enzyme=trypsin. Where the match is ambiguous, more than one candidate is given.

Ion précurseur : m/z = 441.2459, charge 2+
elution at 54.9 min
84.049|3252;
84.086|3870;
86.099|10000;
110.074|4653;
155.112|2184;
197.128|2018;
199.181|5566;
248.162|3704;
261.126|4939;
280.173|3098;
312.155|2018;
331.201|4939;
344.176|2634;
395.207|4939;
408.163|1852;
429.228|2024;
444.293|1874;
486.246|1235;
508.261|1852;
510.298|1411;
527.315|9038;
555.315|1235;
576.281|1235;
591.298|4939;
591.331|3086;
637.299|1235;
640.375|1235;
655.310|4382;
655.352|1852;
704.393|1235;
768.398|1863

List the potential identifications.
1) LIM(ox)LM(ox)TK (prob. 95%)

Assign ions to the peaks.
248.162 [y2+], 655.310 [y5+], 768.398 [y6+], 637.299 [y5-H2O+], 199.181 [a2+], 408.163 [int(M(ox)LM(ox))], 86.099 [immonium L/I]

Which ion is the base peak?
The peak at m/z 86.099 is the ion immonium L/I, which here means the immonium ion of leucine or isoleucine.